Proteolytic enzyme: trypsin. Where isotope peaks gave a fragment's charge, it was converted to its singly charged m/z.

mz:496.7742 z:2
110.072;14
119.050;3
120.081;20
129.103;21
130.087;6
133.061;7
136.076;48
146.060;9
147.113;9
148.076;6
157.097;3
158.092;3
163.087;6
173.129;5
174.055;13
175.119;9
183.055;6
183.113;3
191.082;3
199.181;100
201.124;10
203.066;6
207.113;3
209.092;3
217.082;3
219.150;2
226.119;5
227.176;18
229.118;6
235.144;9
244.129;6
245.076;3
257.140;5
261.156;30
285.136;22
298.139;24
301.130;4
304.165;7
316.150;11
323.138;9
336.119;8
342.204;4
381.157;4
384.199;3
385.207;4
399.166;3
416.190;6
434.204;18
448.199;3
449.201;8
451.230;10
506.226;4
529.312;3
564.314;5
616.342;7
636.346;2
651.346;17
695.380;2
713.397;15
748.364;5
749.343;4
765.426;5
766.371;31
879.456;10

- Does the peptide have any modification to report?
  The answer is yes: oxidation to kynurenine on W6.

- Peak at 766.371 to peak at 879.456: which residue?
  Gap 113.085: leucine or isoleucine (L/I), residue mass 113.084.

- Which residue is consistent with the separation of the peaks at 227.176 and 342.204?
  A difference of 115.028 is observed; it matches aspartate (D), residue mass 115.027.

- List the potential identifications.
  LLDSLW(+3.99)NK
Conf.: 90%
Could also be: nothing close

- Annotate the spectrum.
  147.113 [y1]; 261.156 [y2]; 451.230 [y3]; 564.314 [y4]; 651.346 [y5]; 766.371 [y6]; 879.456 [y7]; 227.176 [b2]; 342.204 [b3]; 129.103 [y1-18]; 130.087 [y1-17]; 244.129 [y2-17]; 434.204 [y3-17]; 748.364 [y6-18]; 749.343 [y6-17]; 199.181 [a2]; 173.129 [internal SL-28]; 183.113 [internal SL-18]; 201.124 [internal SL]; 203.066 [internal DS]; 229.118 [internal LD]; 298.139 [internal LDS-18]; 304.165 [internal LW(+3.99)]; 316.150 [internal LDS]; 506.226 [internal DSLW(+3.99)]

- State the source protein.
  COP9 signalosome complex subunit 5 (LOC118267055, A0A2H1WVA7, Spodoptera frugiperda), residues 241 to 248 (other genes whose proteins hold it: 1).

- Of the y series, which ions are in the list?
  y1, y2, y3, y4, y5, y6 and y7.

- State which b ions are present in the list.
  b2 and b3.

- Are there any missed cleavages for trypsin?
  None were missed.